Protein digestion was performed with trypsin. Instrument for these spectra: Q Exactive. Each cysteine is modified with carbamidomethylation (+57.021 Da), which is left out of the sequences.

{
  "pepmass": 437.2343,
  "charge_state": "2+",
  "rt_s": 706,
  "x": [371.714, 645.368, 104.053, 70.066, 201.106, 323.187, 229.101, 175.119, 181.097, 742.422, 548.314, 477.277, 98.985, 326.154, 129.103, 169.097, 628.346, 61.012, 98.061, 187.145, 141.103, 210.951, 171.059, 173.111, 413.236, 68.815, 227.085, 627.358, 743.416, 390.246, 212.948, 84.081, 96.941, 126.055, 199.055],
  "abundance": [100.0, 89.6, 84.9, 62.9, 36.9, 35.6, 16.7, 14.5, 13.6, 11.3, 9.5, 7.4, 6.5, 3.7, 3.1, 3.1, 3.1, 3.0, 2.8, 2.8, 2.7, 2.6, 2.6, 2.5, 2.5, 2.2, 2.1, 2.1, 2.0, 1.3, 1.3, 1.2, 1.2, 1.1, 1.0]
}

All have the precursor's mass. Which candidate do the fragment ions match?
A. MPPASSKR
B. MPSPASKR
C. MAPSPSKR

It is A, MPPASSKR. Matched b and y ion counts: 10 for A, 7 for B and 4 for C.

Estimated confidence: 0.99
Annotation: imm(P) (70.066), imm(K-NH3) (84.081), imm(M) (104.053), internal PA-CO (141.103), internal PA (169.097), y1 (175.119), a2 (201.106), b2 (229.101), y6++ (323.187), b3 (326.154), y7++ (371.714), y3 (390.246), y4 (477.277), y5 (548.314), y6-H2O (627.358), y6-NH3 (628.346), y6 (645.368), y7 (742.422)